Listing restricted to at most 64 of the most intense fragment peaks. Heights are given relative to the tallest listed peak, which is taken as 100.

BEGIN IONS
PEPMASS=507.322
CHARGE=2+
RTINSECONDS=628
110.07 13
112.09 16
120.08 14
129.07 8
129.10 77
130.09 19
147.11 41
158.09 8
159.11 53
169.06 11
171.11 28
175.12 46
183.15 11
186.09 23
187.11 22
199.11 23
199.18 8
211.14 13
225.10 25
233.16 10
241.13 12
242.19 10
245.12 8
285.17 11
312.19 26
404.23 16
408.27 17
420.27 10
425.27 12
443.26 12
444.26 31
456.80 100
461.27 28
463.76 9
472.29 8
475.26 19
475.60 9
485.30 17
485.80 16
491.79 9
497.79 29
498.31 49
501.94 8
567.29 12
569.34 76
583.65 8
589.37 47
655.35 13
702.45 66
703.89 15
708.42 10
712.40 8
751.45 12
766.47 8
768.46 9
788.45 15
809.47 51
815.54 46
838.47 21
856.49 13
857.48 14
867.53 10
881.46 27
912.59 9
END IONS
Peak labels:
y1 +K 147.11
y5 461.27
y6 +K 589.37
y7 +I 702.45
y8 +I 815.54
y8++ 408.27
y9 +P 912.59
y9++ 456.80
b2 +TP 199.11
b3 +I 312.19
b4 +I 425.27
b8 768.46
b9 +V 867.53
y1-H2O 129.10
y1-NH3 130.09
y5-H2O 443.26
a2 171.11
Interpretation: TPIIKGSAVK 99%
Calculated mass: 1012.6281 Da
Matched intensity: 40%
Bond coverage: 7 of 9
Protein match: Elongation factor Tu (tuf, B2UQY9)
Taxon: Akkermansia muciniphila
Measured neutral mass: 1012.629 Da
Peptide ends: one end was not made by the enzyme
Stretches of unproven order: G6-A8

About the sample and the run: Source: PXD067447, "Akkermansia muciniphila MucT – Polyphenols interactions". Sample from Akkermansia muciniphila ATCC BAA-835. Conditions of this sample: strain: MucT (ATCC BAA-835); material: cells; medium: basal medium; treatment: vehicle control; time: 21 h. Digested with trypsin. Instrument: Orbitrap Exploris 480; fragmentation: HCD.